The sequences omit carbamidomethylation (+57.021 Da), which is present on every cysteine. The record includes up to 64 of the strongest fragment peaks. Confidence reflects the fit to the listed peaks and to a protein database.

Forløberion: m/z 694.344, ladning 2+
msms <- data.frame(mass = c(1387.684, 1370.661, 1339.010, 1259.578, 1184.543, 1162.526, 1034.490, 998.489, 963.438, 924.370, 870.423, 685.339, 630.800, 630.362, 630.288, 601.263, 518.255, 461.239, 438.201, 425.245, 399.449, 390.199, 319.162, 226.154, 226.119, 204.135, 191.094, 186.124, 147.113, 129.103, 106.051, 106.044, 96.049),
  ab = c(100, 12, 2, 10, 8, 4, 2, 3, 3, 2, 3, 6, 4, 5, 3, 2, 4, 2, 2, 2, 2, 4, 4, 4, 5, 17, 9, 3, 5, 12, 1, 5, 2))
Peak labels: 147.113 y1, 204.135 y2, 319.162 y3, 390.199 y4, 461.239 y5, 518.255 y6, 963.438 y11, 1034.490 y12, 1162.526 y14, 1259.578 y15, 630.288 y15^2, 226.154 b2, 425.245 b5, 870.423 b10, 998.489 b12, 1184.543 b14, 129.103 y1-H2O, 186.124 y2-H2O, 685.339 parent-H2O^2, 1387.684 parent, 226.119 internal PGA
Assignment: KPGAAGTTGEGAADGK
Reliability: very high, 99%
Next best: -
Chemical formula: C56H94N18O23 | Calculated monoisotopic mass: 1386.6739 Da | Intensity explained: 81% | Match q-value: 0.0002 | Organism: Streptomyces rimosus | Precursor neutral mass: 1386.673 Da

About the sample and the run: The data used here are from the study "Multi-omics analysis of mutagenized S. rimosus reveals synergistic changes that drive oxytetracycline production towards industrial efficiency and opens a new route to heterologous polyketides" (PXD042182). Species sampled: Streptomyces rimosus subsp. rimosus. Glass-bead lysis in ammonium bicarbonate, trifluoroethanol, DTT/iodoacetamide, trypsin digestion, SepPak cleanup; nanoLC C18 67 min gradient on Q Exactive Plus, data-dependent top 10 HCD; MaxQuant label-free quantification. Experimental condition: material: cells. Digestion of the proteins employed trypsin. Processing: isotope clusters collapsed and converted to charge 1; other peaks left as measured.